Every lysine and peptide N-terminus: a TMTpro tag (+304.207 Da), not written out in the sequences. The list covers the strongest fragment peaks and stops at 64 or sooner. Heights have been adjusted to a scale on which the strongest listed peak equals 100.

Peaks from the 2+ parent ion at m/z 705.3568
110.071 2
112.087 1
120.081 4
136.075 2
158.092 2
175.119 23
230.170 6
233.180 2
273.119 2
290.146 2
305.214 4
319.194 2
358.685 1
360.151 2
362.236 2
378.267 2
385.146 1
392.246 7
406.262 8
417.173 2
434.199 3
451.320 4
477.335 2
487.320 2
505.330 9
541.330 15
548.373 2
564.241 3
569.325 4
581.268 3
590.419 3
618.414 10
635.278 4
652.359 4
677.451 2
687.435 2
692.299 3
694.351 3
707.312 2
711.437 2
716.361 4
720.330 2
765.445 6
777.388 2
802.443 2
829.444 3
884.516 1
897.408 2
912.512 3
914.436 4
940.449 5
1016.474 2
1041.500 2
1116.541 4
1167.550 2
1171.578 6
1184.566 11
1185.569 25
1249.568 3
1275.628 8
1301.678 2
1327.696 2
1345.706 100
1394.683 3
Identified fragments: 175.119 is y1 | 290.146 is y2 | 434.199 is y4 | 581.268 is y5 | 694.351 is y6 | 406.262 is b1 | 569.325 is b2 | 716.361 is b3 | 829.444 is b4 | 158.092 is y1-NH3 | 273.119 is y2-NH3 | 360.151 is y3-NH3 | 417.173 is y4-NH3 | 564.241 is y5-NH3 | 777.388 is y7-CH4SO | 940.449 is y8-CH4SO | 652.359 is b3-CH4SO | 765.445 is b4-CH4SO | 912.512 is b5-CH4SO | 378.267 is a1 | 541.330 is a2 | 112.087 is imm R-NH3 | 120.081 is imm F | 136.075 is imm Y | 305.214 is intact tag
Peptide matches:
  TYM[+15.9949]LFGSDR	confident
Formula: C56[13C]7H97N13[15N]2O19S
Share of listed intensity explained: 31%
Backbone bonds with an ion: 7 of 8
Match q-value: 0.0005
From protein: Glutathione S-transferase kappa 1 (Gstk1, Q9DCM2)
Position in protein: 194-202
Precursor neutral mass: 1408.699 Da
Order not shown by the fragments: G6-S7

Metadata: The sample is from Mus musculus. Conditions of this sample: strain: C57BL/6J; genotype: wild type; mixed in run: ages 6, 15, 24 and 30 months. Protein digestion was performed with trypsin. What were the spectra measured on? Orbitrap Fusion Lumos.